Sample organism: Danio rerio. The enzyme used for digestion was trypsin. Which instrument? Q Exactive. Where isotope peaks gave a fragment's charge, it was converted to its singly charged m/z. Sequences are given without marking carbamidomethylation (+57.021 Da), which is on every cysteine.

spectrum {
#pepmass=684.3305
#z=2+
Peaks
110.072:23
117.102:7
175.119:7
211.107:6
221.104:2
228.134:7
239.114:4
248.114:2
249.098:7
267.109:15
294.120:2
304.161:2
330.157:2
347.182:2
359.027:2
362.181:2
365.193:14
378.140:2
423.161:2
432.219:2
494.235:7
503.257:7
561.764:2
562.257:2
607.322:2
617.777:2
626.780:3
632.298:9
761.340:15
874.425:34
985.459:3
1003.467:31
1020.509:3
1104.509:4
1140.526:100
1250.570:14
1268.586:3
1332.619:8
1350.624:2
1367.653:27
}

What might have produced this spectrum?
VQHELEEAQER (99%)

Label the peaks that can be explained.
110.07 is imm. H, 175.12 is y1, 211.11 is b2-NH3, 228.13 is b2, 239.11 is int. HE-CO, 249.10 is int. HE-H2O, 267.11 is int. HE, 304.16 is y2, 347.18 is b3-H2O, 365.19 is b3, 432.22 is y3, 494.24 is b4, 503.26 is y4, 561.76 is y9-H2O^2, 562.26 is y9-NH3^2, 607.32 is b5, 632.30 is y5, 761.34 is y6, 874.43 is y7, 985.46 is y8-H2O, 1003.47 is y8, 1140.53 is y9, 1250.57 is y10-H2O, 1268.59 is y10, 1367.65 is parent

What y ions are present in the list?
y1, y2, y3, y4, y5, y6, y7, y8, y9 and y10.

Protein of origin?
Myosin heavy chain, fast skeletal muscle (myhb, F1QVX3), residues 1901 to 1911.